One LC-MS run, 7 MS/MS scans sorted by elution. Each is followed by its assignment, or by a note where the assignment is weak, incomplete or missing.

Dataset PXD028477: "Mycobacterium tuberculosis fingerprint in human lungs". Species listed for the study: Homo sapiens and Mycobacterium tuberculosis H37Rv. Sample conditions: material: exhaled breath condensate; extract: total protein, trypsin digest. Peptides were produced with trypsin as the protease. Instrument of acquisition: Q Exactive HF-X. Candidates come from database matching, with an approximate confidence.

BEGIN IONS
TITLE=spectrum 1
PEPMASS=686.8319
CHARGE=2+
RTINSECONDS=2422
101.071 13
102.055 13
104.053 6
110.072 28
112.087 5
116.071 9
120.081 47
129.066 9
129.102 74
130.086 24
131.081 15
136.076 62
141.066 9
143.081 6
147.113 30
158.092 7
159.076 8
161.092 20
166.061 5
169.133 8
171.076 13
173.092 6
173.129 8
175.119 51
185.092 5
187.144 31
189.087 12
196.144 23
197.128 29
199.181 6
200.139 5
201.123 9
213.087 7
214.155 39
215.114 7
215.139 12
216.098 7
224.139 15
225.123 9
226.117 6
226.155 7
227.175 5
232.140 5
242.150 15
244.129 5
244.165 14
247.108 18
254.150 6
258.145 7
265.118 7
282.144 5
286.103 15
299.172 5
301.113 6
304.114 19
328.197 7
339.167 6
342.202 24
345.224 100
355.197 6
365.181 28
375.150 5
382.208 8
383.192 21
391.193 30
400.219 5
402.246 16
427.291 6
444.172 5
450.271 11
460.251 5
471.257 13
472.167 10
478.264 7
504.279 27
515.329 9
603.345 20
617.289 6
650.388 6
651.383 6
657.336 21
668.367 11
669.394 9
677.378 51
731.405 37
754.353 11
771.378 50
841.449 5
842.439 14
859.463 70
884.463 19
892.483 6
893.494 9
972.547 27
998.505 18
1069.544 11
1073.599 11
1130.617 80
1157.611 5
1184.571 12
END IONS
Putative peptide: TSDANINWNN[Ammonia-loss]LK
Chance of being right: 0.35
Not ruled out: TSDANINWN[Ammonia-loss]NLK, probability 0.35
Peaks accounted for (first sequence): y1-H2O = 129.102 | y1-NH3 = 130.086 | y1 = 147.113 | a2 = 161.092 | b2-H2O = 171.076 | b2 = 189.087 | b3-H2O = 286.103 | b3 = 304.114 | b4 = 375.150 | y4 = 471.257 | b5-NH3 = 472.167 | y5 = 657.336 | y6-NH3 = 754.353 | y6 = 771.378 | y7 = 884.463 | y8 = 998.505 | y9 = 1069.544 | y10 = 1184.571

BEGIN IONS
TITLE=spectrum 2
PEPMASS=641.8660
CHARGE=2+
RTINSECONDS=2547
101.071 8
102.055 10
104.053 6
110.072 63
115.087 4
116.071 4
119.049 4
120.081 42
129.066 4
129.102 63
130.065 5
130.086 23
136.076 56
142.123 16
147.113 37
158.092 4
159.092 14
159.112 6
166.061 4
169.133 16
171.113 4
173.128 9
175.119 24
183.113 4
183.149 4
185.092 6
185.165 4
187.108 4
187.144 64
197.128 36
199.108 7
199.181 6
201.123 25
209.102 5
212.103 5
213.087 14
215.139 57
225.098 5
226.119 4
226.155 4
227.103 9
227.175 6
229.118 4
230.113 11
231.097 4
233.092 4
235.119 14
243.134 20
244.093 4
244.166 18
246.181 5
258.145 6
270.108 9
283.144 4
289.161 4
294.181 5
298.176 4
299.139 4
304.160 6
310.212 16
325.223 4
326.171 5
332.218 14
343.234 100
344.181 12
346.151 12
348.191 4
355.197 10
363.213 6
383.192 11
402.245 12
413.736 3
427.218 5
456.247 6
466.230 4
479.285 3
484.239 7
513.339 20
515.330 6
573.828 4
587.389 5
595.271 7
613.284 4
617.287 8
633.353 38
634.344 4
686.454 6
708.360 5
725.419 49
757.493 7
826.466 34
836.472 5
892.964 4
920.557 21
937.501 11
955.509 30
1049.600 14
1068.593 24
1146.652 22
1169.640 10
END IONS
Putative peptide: ITIETPDGIPVK
Chance of being right: 0.99
Not ruled out: none in contention
Modifications: none
Chemical formula: C58H99N13O19
Precursor mass error: -0.4 ppm
Stretches of unproven order: P6-D7, G8-I9
Peaks accounted for: imm(E) = 102.055 | y1-H2O = 129.102 | y1-NH3 = 130.086 | y1 = 147.113 | internal-GI = 171.113 | internal-PD-CO = 185.092 | a2 = 187.144 | b2-H2O = 197.128 | internal-TP = 199.108 | internal-PD = 213.087 | b2 = 215.139 | internal-ET = 231.097 | internal-IE = 243.134 | y2 = 246.181 | internal-PDG = 270.108 | b3-H2O = 310.212 | y3-H2O = 325.223 | internal-TIE-H2O = 326.171 | y3 = 343.234 | internal-TIE = 344.181 | y7^2 = 363.213 | internal-PDGI = 383.192 | y8^2 = 413.736 | y5 = 513.339 | precursor-NH3^2 = 633.353 | y7 = 725.419 | y8 = 826.466 | y9-H2O = 937.501 | y9 = 955.509 | y10 = 1068.593 | y11 = 1169.640

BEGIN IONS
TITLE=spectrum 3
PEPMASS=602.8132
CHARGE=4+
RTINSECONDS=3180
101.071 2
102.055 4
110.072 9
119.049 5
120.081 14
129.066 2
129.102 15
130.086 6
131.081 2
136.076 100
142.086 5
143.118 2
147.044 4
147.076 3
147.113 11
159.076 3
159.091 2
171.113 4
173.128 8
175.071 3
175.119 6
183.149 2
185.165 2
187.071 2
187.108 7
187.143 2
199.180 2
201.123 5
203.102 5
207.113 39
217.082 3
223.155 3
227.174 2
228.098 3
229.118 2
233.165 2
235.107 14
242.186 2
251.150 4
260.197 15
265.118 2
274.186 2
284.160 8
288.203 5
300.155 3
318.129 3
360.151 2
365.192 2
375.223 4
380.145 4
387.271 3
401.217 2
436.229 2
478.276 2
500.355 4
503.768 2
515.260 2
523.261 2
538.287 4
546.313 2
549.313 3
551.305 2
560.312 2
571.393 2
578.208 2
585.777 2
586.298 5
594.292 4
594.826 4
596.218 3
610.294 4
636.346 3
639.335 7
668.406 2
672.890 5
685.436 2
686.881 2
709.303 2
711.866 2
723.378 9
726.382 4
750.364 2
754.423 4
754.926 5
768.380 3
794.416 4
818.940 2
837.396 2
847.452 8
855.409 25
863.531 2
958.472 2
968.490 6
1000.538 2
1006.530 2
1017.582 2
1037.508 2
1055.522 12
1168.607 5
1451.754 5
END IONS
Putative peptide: YASSANLHLPK[Carboxymethyl]LSISETYDLK
Chance of being right: 0.75
Not ruled out: none in contention
Peaks accounted for: imm(E) = 102.055 | imm(H) = 110.072 | y1-H2O = 129.102 | y1-NH3 = 130.086 | internal-AS-CO = 131.081 | imm(Y) = 136.076 | internal-SS-CO = 147.076 | y1 = 147.113 | internal-AS = 159.076 | internal-LS-CO = 173.128 | internal-SS = 175.071 | internal-LS = 201.123 | a2 = 207.113 | internal-SE = 217.082 | internal-LH-CO = 223.155 | internal-DL = 229.118 | b2 = 235.107 | y2-H2O = 242.186 | internal-LH = 251.150 | y2 = 260.197 | internal-TY = 265.118 | internal-PK[Carboxymethyl] = 284.160 | internal-SET = 318.129 | internal-SSAN = 360.151 | internal-NLH = 365.192 | y3 = 375.223 | internal-TYD = 380.145 | internal-ANLH = 436.229 | internal-NLHL = 478.276 | y4 = 538.287 | y5 = 639.335 | b13-H2O^2 = 711.866 | y12^2 = 726.382 | y6-H2O = 750.364 | y6 = 768.380 | y7-H2O = 837.396 | y7 = 855.409 | y8 = 968.490 | y17^2 = 1000.538 | b10-NH3 = 1037.508 | y9 = 1055.522 | y10 = 1168.607 | y12 = 1451.754

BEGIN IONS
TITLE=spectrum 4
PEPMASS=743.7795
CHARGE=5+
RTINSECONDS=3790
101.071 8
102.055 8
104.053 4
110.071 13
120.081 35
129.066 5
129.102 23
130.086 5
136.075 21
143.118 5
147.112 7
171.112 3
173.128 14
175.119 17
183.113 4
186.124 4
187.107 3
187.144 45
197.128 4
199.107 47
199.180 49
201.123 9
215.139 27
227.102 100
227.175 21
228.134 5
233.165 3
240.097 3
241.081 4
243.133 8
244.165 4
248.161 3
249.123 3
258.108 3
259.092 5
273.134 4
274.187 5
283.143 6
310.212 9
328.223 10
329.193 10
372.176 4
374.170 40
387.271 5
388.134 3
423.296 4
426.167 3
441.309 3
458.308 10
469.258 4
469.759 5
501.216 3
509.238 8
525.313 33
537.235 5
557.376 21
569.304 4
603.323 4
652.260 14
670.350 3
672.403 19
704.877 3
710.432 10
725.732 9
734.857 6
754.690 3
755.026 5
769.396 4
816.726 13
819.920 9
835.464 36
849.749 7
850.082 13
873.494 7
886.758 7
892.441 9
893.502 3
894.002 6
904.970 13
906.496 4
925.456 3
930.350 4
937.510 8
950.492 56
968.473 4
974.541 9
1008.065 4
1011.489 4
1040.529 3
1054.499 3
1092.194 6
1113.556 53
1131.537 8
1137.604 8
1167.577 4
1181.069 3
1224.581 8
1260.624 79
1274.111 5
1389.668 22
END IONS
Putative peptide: IITILEEEVQVSVCGLYTYGKPVPGRVTM[Oxidation]NMCR
Chance of being right: 0.55
Not ruled out: IITILEEEVQVSVCGLYTYGKPVPGRVTMNM[Oxidation]CR, probability 0.20; IITILEEEVQVSVCGLYTYGKPVP[Oxidation]GRVTMNMCR, probability 0.15
Peaks accounted for (first sequence): imm(Q) = 101.071 | imm(E) = 102.055 | imm(M) = 104.053 | imm(Y) = 136.075 | y1 = 175.119 | a2 = 199.180 | b2 = 227.175 | b3-H2O = 310.212 | b3 = 328.223 | b4-H2O = 423.296 | b4 = 441.309 | y20^3 = 754.690 | y20^3+i = 755.026 | y22^3 = 816.726 | y23^3 = 849.749 | y23^3+i = 850.082 | y24^3 = 892.441 | y25^3 = 925.456 | y26^3 = 968.473 | y27^3 = 1011.489 | y28^3 = 1054.499 | y29^3 = 1092.194 | y20^2 = 1131.537 | y21^2 = 1181.069 | y22^2 = 1224.581 | y23^2 = 1274.111

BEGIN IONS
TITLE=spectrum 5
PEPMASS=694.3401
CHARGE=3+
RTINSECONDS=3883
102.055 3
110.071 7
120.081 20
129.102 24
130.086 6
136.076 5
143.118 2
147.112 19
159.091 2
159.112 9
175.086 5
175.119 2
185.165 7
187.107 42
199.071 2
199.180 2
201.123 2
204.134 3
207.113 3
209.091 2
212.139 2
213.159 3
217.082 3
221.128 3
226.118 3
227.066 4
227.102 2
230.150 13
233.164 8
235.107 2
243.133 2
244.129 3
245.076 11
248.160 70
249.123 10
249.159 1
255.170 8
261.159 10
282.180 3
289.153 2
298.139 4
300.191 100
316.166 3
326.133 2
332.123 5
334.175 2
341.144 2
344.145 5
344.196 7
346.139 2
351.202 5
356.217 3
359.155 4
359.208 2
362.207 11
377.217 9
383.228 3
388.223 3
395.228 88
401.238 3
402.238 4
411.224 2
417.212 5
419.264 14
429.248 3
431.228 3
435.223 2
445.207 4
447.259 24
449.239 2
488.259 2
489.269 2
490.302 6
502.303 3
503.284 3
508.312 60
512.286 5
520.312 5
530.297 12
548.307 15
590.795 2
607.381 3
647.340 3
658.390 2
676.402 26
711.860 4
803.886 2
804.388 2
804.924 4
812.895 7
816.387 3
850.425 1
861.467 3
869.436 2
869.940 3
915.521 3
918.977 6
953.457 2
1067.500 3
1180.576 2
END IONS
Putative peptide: EDVIW[Oxidation]ELLNHAQEHFGK
Chance of being right: 0.90
Not ruled out: none in contention
Modifications: oxidation on W5
Chemical formula: C94H137N25O29
Precursor mass error: -1.4 ppm
Stretches of unproven order: E1-D2, H10-E13
Peaks accounted for: a1 = 102.055 | imm(H) = 110.071 | imm(F) = 120.081 | y1-H2O = 129.102 | y1-NH3 = 130.086 | y1 = 147.112 | imm(W) = 159.091 | y2-NH3 = 187.107 | y2 = 204.134 | a2 = 217.082 | b2-H2O = 227.066 | b2 = 245.076 | b3-H2O = 326.133 | y3-NH3 = 334.175 | b3 = 344.145 | y3 = 351.202 | internal-ELL = 356.217 | internal-IW[Oxidation]E = 445.207 | y4 = 488.259 | y10^2 = 590.795 | y11^2 = 647.340 | y12^2 = 711.860 | y13-H2O^2 = 803.886 | y13-NH3^2 = 804.388 | y13^2 = 812.895 | y14^2 = 869.436 | y14^2+i = 869.940 | y15^2 = 918.977 | y8 = 953.457 | y9 = 1067.500 | y10 = 1180.576

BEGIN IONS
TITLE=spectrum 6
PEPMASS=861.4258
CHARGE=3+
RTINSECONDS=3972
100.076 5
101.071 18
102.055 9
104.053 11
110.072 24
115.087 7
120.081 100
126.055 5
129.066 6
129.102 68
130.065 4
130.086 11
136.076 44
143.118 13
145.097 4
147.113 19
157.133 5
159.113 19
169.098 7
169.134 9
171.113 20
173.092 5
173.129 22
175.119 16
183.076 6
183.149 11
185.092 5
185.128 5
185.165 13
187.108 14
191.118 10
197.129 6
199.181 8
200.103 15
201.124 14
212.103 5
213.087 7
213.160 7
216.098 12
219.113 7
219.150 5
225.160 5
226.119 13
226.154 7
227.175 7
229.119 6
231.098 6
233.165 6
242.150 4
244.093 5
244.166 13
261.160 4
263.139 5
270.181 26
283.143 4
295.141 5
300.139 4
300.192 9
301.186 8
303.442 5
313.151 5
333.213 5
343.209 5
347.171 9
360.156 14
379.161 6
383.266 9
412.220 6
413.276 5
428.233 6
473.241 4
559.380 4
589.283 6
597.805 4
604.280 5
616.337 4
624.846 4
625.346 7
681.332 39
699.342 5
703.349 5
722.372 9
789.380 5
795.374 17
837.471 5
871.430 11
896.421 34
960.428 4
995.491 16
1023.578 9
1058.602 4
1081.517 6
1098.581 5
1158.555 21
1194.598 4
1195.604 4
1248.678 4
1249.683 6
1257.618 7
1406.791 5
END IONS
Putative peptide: FFKPAMPFDLMVYVTNPD[Dehydrated]GSPAR
Chance of being right: 0.55
Not ruled out: FFKPAMPFDLMVYVTNPDGS[Dehydrated]PAR, probability 0.30
Peaks accounted for (first sequence): imm(M) = 104.053 | imm(F) = 120.081 | imm(Y) = 136.076 | y1 = 175.119 | b2 = 295.141 | internal-PAM = 300.139 | internal-TNP = 313.151 | y3 = 343.209 | internal-PFD = 360.156 | internal-VTNP = 412.220 | internal-KPAM = 428.233 | internal-PFDL = 473.241 | b10^2 = 597.805 | internal-PFDLM = 604.280 | y7 = 681.332 | internal-PFDLMV = 703.349 | b6 = 722.372 | y8 = 795.374 | y9 = 896.421 | y10 = 995.491 | b9 = 1081.517 | y11 = 1158.555 | b10 = 1194.598 | b10+i = 1195.604 | y12 = 1257.618

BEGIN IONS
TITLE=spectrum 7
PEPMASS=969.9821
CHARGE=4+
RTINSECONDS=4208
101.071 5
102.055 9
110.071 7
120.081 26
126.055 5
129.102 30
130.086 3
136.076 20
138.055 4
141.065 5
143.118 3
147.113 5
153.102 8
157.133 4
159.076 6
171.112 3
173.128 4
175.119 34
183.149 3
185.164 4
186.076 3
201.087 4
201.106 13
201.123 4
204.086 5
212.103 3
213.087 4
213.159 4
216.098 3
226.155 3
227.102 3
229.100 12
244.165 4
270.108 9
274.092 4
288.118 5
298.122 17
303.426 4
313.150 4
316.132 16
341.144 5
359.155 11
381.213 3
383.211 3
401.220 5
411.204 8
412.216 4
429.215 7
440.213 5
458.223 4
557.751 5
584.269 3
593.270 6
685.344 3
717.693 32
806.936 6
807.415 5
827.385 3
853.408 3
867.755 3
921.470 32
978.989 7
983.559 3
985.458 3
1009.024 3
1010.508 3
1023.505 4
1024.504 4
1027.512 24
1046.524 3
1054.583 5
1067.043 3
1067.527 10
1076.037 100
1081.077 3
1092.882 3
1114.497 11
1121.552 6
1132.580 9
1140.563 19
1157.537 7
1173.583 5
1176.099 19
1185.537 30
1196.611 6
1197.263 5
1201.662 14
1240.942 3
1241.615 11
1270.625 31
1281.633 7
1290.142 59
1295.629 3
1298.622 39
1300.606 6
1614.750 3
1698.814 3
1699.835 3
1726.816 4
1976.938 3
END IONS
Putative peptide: GTEAVGSTFLEAIPMSLPPDVEFNRPFLC[Carbamidomethyl]ILYDR + a sodium ion in place of a proton (+21.982 Da) (site open)
Chance of being right: 0.90
Not ruled out: none in contention
Peaks accounted for: imm(E) = 102.055 | imm(F) = 120.081 | imm(Y) = 136.076 | b2-H2O = 141.065 | internal-AV-CO = 143.118 | b2 = 159.076 | internal-AV = 171.112 | internal-SL-CO = 173.128 | y1 = 175.119 | internal-EA = 201.087 | internal-PM-CO = 201.106 | internal-SL = 201.123 | internal-PD = 213.087 | internal-PM = 229.100 | b3-H2O = 270.108 | b3 = 288.118 | internal-PMS-H2O = 298.122 | internal-PMS = 316.132 | b4-H2O = 341.144 | b4 = 359.155 | y6-H2O^2 = 411.204 | internal-IPMS = 429.215 | b5-H2O = 440.213 | b5 = 458.223 | b7-H2O = 584.269 | y16^3 = 685.344 | y17^3 = 717.693 | y12^2 = 807.415 | y14^2 = 921.470 | y15^2 = 978.989 | y16^2 = 1027.512 | y17-NH3^2 = 1067.527 | y17^2 = 1076.037 | b11 = 1114.497 | y28^3 = 1121.552 | y18^2 = 1132.580 | y29^3 = 1140.563 | a12 = 1157.537 | y30^3 = 1173.583 | y19^2 = 1176.099 | b12 = 1185.537 | y9 = 1196.611 | y31^3 = 1197.263 | y20^2 = 1241.615 | a13 = 1270.625 | y21-NH3^2 = 1281.633 | y21^2 = 1290.142 | b13 = 1298.622 | b17 = 1726.816